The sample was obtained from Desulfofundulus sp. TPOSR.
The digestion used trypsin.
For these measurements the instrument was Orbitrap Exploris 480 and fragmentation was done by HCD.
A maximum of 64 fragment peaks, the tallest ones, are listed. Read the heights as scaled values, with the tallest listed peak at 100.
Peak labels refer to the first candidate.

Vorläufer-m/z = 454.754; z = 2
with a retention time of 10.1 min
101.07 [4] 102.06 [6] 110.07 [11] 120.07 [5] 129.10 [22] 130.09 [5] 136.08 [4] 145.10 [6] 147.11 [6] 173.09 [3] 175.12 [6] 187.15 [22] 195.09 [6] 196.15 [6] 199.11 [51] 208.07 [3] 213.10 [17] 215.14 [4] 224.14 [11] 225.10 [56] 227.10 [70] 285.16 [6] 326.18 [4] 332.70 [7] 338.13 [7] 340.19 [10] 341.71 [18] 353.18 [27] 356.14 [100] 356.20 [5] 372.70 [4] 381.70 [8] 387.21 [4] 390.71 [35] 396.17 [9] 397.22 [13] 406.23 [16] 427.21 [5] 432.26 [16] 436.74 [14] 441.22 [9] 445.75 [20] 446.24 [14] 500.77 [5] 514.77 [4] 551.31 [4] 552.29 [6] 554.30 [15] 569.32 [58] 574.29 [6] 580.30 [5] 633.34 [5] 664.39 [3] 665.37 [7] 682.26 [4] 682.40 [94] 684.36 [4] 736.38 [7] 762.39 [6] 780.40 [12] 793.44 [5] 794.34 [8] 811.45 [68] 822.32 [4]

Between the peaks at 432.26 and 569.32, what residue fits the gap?
Here the gap is 137.06, a match for histidine (H) with its residue mass of 137.06.

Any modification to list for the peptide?
No, there is none to report.

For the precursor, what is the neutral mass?
Applying (m/z − 1.00728) × 2 yields 907.493 Da.

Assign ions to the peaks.
147.11 y1 +K, 432.26 y3 +RE, 569.32 y4 +H, 285.16 y4^2+, 682.40 y5 +I, 341.71 y5^2+, 811.45 y6 +E, 406.23 y6^2+, 227.10 b2 +PE, 340.19 b3 +I, 762.39 b6 +HRE, 381.70 b6^2+, 129.10 y1-H2O, 130.09 y1-NH3, 551.31 y4-H2O, 552.29 y4-NH3, 664.39 y5-H2O, 332.70 y5-H2O^2+, 793.44 y6-H2O, 397.22 y6-H2O^2+, 372.70 b6-H2O^2+, 199.11 a2, 445.75 p-H2O^2+, 446.24 p-NH3^2+, 102.06 imm. E, 110.07 imm. H

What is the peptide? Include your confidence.
PEIHREK [firm, 99%]